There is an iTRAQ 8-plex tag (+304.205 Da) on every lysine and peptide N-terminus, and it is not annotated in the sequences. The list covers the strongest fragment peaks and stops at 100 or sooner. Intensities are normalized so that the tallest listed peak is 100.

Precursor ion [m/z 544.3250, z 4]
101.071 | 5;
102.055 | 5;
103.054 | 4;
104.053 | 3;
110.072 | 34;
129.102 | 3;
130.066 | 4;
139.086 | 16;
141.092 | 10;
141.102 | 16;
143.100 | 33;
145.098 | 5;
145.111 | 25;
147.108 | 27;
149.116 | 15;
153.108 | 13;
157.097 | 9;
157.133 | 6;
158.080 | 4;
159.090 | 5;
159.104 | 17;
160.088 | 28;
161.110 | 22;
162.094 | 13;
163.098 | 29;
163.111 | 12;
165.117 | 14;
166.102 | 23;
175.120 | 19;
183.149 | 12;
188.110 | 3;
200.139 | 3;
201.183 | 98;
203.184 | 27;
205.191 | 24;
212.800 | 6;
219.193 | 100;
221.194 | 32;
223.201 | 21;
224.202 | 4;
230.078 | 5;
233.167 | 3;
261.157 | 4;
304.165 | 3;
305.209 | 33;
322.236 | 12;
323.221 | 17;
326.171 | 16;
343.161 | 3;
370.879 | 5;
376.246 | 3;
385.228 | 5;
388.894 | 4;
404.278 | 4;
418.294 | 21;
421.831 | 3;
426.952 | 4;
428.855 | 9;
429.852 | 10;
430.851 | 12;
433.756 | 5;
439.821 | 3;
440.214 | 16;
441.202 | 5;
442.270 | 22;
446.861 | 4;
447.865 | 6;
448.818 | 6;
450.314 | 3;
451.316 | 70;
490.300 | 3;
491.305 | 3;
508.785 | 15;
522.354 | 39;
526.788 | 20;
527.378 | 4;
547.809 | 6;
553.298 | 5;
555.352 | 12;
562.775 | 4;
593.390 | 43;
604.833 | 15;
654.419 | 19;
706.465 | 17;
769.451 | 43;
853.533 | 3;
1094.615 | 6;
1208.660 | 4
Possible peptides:
1. HLVDPIDNLFIAAK [confident]
Theoretical neutral mass: 2173.2720 Da | Mass error: -0.5 ppm | Backbone bonds with an ion: 13 of 13 | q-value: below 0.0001 | Protein match: D-glutamate cyclase (A0A3Q1FUK9) | Organism: Acanthochromis polyacanthus | Precursor neutral mass: 2173.271 Da | Stretches of unproven order: none
Peak identities: 110.072 imm. H; 305.209 cleaved tag; 326.171 int. DPI; 343.161 int. IDN; 385.228 b4(2+); 433.756 b5(2+); 440.214 int. PIDN; 442.270 b1; 451.316 y1; 490.300 b6(2+); 522.354 y2; 547.809 b7(2+); 553.298 int. PIDNL; 555.352 b2; 593.390 y3; 604.833 b8(2+); 654.419 b3; 706.465 y4; 769.451 b4; 853.533 y5; 1094.615 b7; 1208.660 b8

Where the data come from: In terms of species, the sample is from Acanthochromis polyacanthus. Experimental condition: material: whole brain; time: juvenile, 5 weeks old; extract: protein, tryptic peptides, SCX fractionated; mixed channels: control and elevated CO2 (short-term, long-term, inter-generational) for sensitive and tolerant parental phenotypes. The peptides come from proteins digested with trypsin. Acquisition instrument: Q Exactive HF.